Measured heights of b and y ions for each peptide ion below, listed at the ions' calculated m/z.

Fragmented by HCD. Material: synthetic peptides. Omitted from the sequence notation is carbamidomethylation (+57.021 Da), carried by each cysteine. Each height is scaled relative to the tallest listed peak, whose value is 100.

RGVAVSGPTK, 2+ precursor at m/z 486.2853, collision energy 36
mz[147.11] = 36 (y1)
mz[248.16] = 5 (y2)
mz[285.67] = 3 (b6 2+)
mz[345.21] = 11 (y3)
mz[384.24] = 18 (b4)
mz[402.23] = 9 (y4)
mz[483.30] = 21 (b5)
mz[489.27] = 4 (y5)
mz[570.34] = 21 (b6)
mz[627.36] = 100 (b7)
mz[825.46] = 14 (b9)

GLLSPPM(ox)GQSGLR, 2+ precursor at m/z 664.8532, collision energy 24
mz[171.11] = 5 (b2)
mz[175.12] = 1 (y1)
mz[284.20] = 12 (b3)
mz[288.20] = 1 (y2)
mz[345.22] = 1 (y3)
mz[371.23] = 17 (b4)
mz[382.69] = 1 (y7 2+)
mz[431.22] = 3 (y8 2+)
mz[432.26] = 1 (y4)
mz[468.28] = 2 (b5)
mz[479.74] = 100 (y9 2+)
mz[523.26] = 29 (y10 2+)
mz[560.32] = 1 (y5)
mz[565.33] = 1 (b6)
mz[579.80] = 5 (y11 2+)
mz[617.34] = 2 (y6)
mz[636.34] = 1 (y12 2+)
mz[712.37] = 1 (b7)
mz[764.37] = 1 (y7)
mz[769.39] = 1 (b8)
mz[861.42] = 9 (y8)
mz[897.45] = 1 (b9)
mz[958.48] = 39 (y9)
mz[984.48] = 1 (b10)
mz[1045.51] = 11 (y10)
mz[1154.59] = 1 (b12)
mz[1158.59] = 1 (y11)

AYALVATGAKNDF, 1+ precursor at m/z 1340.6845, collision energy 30
mz[235.11] = 26 (b2)
mz[306.14] = 100 (b3)
mz[419.23] = 52 (b4)
mz[518.30] = 41 (b5)
mz[523.25] = 46 (y4)
mz[589.33] = 15 (b6)
mz[594.29] = 17 (y5)
mz[651.31] = 45 (y6)
mz[747.40] = 22 (b8)
mz[752.36] = 56 (y7)
mz[823.39] = 74 (y8)
mz[922.46] = 21 (y9)
mz[1060.58] = 17 (b11)
mz[1175.61] = 26 (b12)

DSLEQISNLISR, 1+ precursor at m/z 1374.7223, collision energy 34
mz[175.12] = 40 (y1)
mz[262.15] = 8 (y2)
mz[316.15] = 8 (b3)
mz[375.24] = 10 (y3)
mz[445.19] = 17 (b4)
mz[488.32] = 13 (y4)
mz[573.25] = 25 (b5)
mz[602.36] = 8 (y5)
mz[686.34] = 22 (b6)
mz[689.39] = 11 (y6)
mz[773.37] = 6 (b7)
mz[802.48] = 8 (y7)
mz[887.41] = 9 (b8)
mz[930.54] = 40 (y8)
mz[1000.49] = 29 (b9)
mz[1059.58] = 3 (y9)
mz[1172.66] = 4 (y10)
mz[1259.70] = 100 (y11)

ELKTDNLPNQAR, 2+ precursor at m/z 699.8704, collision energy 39
mz[175.12] = 29 (y1)
mz[243.13] = 3 (b2)
mz[246.16] = 7 (y2)
mz[371.23] = 3 (b3)
mz[374.21] = 6 (y3)
mz[472.28] = 3 (b4)
mz[488.26] = 7 (y4)
mz[578.81] = 6 (y10 2+)
mz[585.31] = 100 (y5)
mz[698.39] = 20 (y6)
mz[812.44] = 53 (y7)
mz[927.46] = 39 (y8)
mz[1028.51] = 71 (y9)
mz[1156.61] = 13 (y10)

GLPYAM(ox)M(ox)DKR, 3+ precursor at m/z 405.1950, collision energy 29
mz[152.11] = 2 (y2 2+)
mz[171.11] = 32 (b2)
mz[175.12] = 34 (y1)
mz[283.14] = 3 (y4 2+)
mz[303.21] = 100 (y2)
mz[356.66] = 10 (y5 2+)
mz[392.18] = 55 (y6 2+)
mz[418.24] = 5 (y3)
mz[473.71] = 69 (y7 2+)
mz[522.24] = 45 (y8 2+)
mz[565.28] = 12 (y4)
mz[712.31] = 17 (y5)
mz[783.35] = 29 (y6)
mz[946.41] = 14 (y7)

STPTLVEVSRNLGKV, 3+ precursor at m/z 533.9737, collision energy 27
mz[118.09] = 6 (y1)
mz[189.09] = 21 (b2)
mz[246.18] = 1 (y2)
mz[303.20] = 1 (y3)
mz[436.77] = 2 (y8 2+)
mz[501.29] = 4 (y9 2+)
mz[550.82] = 9 (y10 2+)
mz[607.37] = 15 (y11 2+)
mz[657.89] = 17 (y12 2+)
mz[706.42] = 100 (y13 2+)
mz[773.46] = 2 (y7)
mz[872.53] = 2 (y8)
mz[1001.57] = 3 (y9)
mz[1100.64] = 1 (y10)

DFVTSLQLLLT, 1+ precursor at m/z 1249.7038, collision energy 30
mz[263.10] = 48 (b2)
mz[362.17] = 53 (b3)
mz[463.22] = 42 (b4)
mz[550.25] = 19 (b5)
mz[663.33] = 43 (b6)
mz[791.39] = 58 (b7)
mz[904.48] = 100 (b8)
mz[1017.56] = 24 (b9)

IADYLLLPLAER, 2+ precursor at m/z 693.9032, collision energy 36
mz[175.12] = 20 (y1)
mz[185.13] = 14 (b2)
mz[300.16] = 37 (b3)
mz[304.16] = 2 (y2)
mz[375.20] = 4 (y3)
mz[463.22] = 21 (b4)
mz[488.28] = 3 (y4)
mz[576.30] = 15 (b5)
mz[585.34] = 100 (y5)
mz[689.39] = 3 (b6)
mz[698.42] = 61 (y6)
mz[811.50] = 85 (y7)
mz[924.59] = 38 (y8)
mz[1087.65] = 17 (y9)
mz[1202.68] = 20 (y10)
mz[1273.72] = 9 (y11)

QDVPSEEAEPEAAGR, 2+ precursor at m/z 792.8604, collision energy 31
mz[175.12] = 2 (y1)
mz[232.14] = 3 (y2)
mz[244.09] = 42 (b2)
mz[303.18] = 4 (y3)
mz[343.16] = 38 (b3)
mz[374.21] = 6 (y4)
mz[440.21] = 1 (b4)
mz[503.26] = 1 (y5)
mz[600.31] = 47 (y6)
mz[621.78] = 31 (y12 2+)
mz[656.29] = 1 (b6)
mz[671.32] = 7 (y13 2+)
mz[729.35] = 12 (y7)
mz[785.33] = 1 (b7)
mz[800.39] = 19 (y8)
mz[856.37] = 1 (b8)
mz[929.43] = 17 (y9)
mz[985.41] = 1 (b9)
mz[1058.47] = 9 (y10)
mz[1145.51] = 13 (y11)
mz[1242.56] = 100 (y12)
mz[1341.63] = 4 (y13)
mz[1456.66] = 1 (y14)